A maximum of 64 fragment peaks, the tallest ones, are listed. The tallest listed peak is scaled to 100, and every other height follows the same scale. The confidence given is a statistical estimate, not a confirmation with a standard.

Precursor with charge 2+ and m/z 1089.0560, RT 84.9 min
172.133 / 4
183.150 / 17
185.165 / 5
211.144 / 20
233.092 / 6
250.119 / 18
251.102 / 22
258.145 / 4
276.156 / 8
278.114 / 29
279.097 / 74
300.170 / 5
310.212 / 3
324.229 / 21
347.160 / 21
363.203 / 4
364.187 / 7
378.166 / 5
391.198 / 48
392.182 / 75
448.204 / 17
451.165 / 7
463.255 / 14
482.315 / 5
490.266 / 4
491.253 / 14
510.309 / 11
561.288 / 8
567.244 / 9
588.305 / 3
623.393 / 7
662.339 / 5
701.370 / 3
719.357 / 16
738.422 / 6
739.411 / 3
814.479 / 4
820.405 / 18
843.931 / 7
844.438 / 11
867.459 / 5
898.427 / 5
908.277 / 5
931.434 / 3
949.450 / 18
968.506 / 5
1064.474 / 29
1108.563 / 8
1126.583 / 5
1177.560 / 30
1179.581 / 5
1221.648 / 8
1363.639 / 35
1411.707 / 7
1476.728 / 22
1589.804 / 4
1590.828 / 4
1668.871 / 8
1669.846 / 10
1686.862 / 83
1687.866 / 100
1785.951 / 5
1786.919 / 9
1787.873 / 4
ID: N[+0.9840]YIVPILWLN[+0.9840]ETGTIGDEK
Confidence: highly likely
Molecular formula: C100H153N21O33
Monoisotopic mass: 2176.0940 Da
Precursor error: +1.6 ppm
Explained intensity: 77%
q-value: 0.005
Marked peaks: 183.150 is int PI-CO | 211.144 is int PI | 251.102 is a2 | 258.145 is y2-H2O | 276.156 is y2 | 279.097 is b2 | 300.170 is int LW | 310.212 is int IVP | 324.229 is int PIL | 364.187 is a3 | 392.182 is b3 | 448.204 is y4 | 463.255 is a4 | 491.253 is b4 | 510.309 is int PILW | 561.288 is y5 | 588.305 is b5 | 623.393 is int PILWL | 662.339 is y6 | 719.357 is y7 | 738.422 is int PILWLN[+0.9840] | 814.479 is b7 | 820.405 is y8 | 843.931 is y15²⁺ | 844.438 is y15²⁺ iso1 | 931.434 is y9-H2O | 949.450 is y9 | 1064.474 is y10 | 1177.560 is y11 | 1363.639 is y12 | 1476.728 is y13 | 1589.804 is y14 | 1668.871 is y15-H2O | 1669.846 is y15-NH3 | 1686.862 is y15 | 1687.866 is y15 iso1 | 1785.951 is y16 | 1786.919 is b16

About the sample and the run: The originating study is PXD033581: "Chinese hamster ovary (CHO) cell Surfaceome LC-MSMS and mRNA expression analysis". Derived from Cricetulus griseus. Sample conditions: strain: CHO cells; material: cells; extract: cell surface capture N-glycopeptides (biotin hydrazide, streptavidin, PNGaseF release). Digestion protease: trypsin. The instrument was Q Exactive HF-X.